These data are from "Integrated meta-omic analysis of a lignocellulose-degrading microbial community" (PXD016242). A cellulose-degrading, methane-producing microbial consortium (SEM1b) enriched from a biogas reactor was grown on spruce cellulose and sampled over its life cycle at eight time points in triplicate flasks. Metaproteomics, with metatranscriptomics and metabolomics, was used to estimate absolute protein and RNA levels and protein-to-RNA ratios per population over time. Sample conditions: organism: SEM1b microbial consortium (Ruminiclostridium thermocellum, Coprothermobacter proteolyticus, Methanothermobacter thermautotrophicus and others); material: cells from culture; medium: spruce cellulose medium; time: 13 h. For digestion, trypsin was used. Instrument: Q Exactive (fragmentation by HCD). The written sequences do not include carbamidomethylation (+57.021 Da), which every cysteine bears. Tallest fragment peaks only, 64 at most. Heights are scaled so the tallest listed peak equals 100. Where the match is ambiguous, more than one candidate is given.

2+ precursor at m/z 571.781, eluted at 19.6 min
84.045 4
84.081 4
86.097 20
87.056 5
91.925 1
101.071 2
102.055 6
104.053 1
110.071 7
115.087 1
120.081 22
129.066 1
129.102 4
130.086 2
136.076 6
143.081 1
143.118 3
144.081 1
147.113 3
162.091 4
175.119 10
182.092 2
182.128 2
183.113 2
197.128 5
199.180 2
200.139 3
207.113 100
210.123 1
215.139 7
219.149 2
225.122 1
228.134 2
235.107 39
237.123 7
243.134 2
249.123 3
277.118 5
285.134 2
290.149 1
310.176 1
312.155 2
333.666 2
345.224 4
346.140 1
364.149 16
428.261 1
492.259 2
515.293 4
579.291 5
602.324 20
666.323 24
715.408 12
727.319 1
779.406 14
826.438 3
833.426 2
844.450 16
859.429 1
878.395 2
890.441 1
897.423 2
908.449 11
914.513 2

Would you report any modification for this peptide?
Yes, it has oxidation on M7.

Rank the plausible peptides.
SFEISSM[Oxidation]GIR, probability 0.99

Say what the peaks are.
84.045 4 Imm-E-H2O
84.081 4 ?
86.097 20 Imm-L/I
87.056 5 ?
91.925 1 ?
101.071 2 ?
102.055 6 Imm-E
104.053 1 Imm-M
110.071 7 ?
115.087 1 ?
120.081 22 Imm-F
129.066 1 ?
129.102 4 ?
130.086 2 ?
136.076 6 ?
143.081 1 ?
143.118 3 ?
144.081 1 ?
147.113 3 ?
162.091 4 ?
175.119 10 y1
182.092 2 ?
182.128 2 ?
183.113 2 ?
197.128 5 ?
199.180 2 ?
200.139 3 ?
207.113 100 a2
210.123 1 ?
215.139 7 internal-EI-CO
219.149 2 ?
225.122 1 internal-EI-H2O
228.134 2 ?
235.107 39 b2
237.123 7 ?
243.134 2 internal-EI
249.123 3 internal-FE-CO
277.118 5 internal-FE
285.134 2 ?
290.149 1 y5(2+)
310.176 1 ?
312.155 2 ?
333.666 2 y6(2+)
345.224 4 y3
346.140 1 b3-H2O
364.149 16 b3
428.261 1 y4-CH4SO
492.259 2 y4
515.293 4 y5-CH4SO
579.291 5 y5
602.324 20 y6-CH4SO
666.323 24 y6
715.408 12 y7-CH4SO
727.319 1 ?
779.406 14 y7
826.438 3 ?
833.426 2 ?
844.450 16 y8-CH4SO
859.429 1 ?
878.395 2 ?
890.441 1 y8-H2O
897.423 2 ?
908.449 11 y8
914.513 2 ?

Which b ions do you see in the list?
b2 and b3.

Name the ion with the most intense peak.
That's a2 at m/z 207.113, in other words the first 2 residues (SF), charge 1+, minus CO.

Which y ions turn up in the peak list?
y1, y3, y4, y5, y6, y7 and y8.